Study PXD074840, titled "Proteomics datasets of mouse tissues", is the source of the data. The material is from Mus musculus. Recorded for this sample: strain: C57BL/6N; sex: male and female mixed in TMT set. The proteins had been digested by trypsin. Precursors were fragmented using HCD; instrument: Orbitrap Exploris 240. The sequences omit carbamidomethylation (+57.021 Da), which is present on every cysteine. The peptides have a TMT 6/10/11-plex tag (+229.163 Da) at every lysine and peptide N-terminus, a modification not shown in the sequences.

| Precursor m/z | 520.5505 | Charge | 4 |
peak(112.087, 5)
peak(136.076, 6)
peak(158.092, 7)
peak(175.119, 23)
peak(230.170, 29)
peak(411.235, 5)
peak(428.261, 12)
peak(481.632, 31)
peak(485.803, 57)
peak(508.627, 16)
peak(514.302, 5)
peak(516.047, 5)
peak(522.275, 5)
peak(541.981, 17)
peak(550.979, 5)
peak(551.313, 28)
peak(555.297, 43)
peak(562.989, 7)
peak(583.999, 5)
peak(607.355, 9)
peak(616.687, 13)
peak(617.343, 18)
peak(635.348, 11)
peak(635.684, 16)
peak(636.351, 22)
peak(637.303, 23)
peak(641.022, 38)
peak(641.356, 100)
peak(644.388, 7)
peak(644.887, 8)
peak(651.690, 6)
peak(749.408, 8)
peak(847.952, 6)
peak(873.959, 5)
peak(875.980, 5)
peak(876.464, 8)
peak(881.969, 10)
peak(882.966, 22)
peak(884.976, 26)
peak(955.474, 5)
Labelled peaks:
112.087,imm(R-NH3)
136.076,imm(Y)
158.092,y1-NH3
175.119,y1
230.170,whole tag
411.235,y4-NH3
428.261,y4
481.632,y9(3+)
485.803,y7(2+)
508.627,b7(3+)
516.047,precursor-H2O(4+)
522.275,b2
551.313,b8(3+)
555.297,b5(2+)
562.989,y11(3+)
616.687,b10(3+)
637.303,b3
Possible identities:
1. YEDKDGKQPVGR: high, 99%
Mods: only the fixed ones
Precursor error: +0.0 ppm
Explained intensity: 47%
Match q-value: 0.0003
Protein match: Aflatoxin B1 aldehyde reductase member 2 (Akr7a2, Q8CG76)
Position in protein: 247-258
Species: Mus musculus